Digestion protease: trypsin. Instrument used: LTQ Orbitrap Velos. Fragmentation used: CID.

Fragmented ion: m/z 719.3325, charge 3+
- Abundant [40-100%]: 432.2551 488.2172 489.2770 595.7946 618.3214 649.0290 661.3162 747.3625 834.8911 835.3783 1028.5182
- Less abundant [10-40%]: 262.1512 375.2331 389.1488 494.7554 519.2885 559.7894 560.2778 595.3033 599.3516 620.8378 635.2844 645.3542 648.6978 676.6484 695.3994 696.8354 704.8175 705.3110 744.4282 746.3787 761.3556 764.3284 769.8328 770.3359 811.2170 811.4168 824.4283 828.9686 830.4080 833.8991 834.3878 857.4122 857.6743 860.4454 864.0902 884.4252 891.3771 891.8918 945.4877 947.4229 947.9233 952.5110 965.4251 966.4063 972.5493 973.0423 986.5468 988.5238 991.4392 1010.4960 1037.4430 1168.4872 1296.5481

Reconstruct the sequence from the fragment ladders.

The precursor ion (m/z 719.3325, charge 3+) has a neutral mass of 2154.976 Da.

With water plus a proton (19.018) as the starting point, the y ladder from the C-terminus reads:
y2 262.1512: +243.1334 = a gap that may be D + K, or R + S (this step gives no order)
y3 375.2331: +113.0819 = L/I
y4 432.2551: +57.0220 = G
y5 489.2770: +57.0219 = G
y6 618.3214: +129.0444 = perhaps E
y7 747.3625: +129.0411 = E
y8 860.4454: +113.0829 = L/I
MH+ minus the last y ion: 1295.54 = a gap of unknown composition

b ladder (N-terminus first), start = proton (1.007):
b(n) 389.1488: +388.1415 = a gap of unknown composition
b(n) 488.2172: +99.0684 = V
b(n) 635.2844: +147.0672 = F
b(n) 764.3284: +129.0440 = perhaps E
b(n) 966.4063: +202.0779 = a gap that may be A + M, or C + V, or D + S, or T + T (this step gives no order)
b(n) 1037.4430: +71.0367 = A
b(n) 1168.4872: +131.0442 = M
b(n) 1296.5481: +128.0609 = Q

Combined: <gap 388.1415>VF<gap 129.0440><gap 202.0779>AMQLE<gap 129.0444>GGL<gap 243.1334>. These steps give only the mass of each gap. L = Leu or Ile.

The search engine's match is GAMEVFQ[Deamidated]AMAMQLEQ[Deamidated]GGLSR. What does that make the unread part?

388.1415 = GAME (calculated 388.142)
129.0440 = Q[Deamidated] (calculated 129.043)
202.0779 = AM (calculated 202.078)
129.0444 = Q[Deamidated] (calculated 129.043)
243.1334 = SR (calculated 243.133)
The whole peptide comes to 2154.975 Da, against 2154.976 measured.

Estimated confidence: very strong
Marked peaks: 262.1512 -> y2, 375.2331 -> y3, 389.1488 -> b4, 432.2551 -> y4, 488.2172 -> b5, 489.2770 -> y5, 494.7554 -> y9^2, 560.2778 -> y10^2, 595.7946 -> y11^2, 618.3214 -> y6, 635.2844 -> b6, 661.3162 -> y12^2, 676.6484 -> y18^3, 696.8354 -> y13^2, 747.3625 -> y7, 761.3556 -> y14^2, 764.3284 -> b7, 834.8911 -> y15^2, 860.4454 -> y8, 884.4252 -> y16^2, 966.4063 -> b9, 1037.4430 -> b10, 1168.4872 -> b11, 1296.5481 -> b12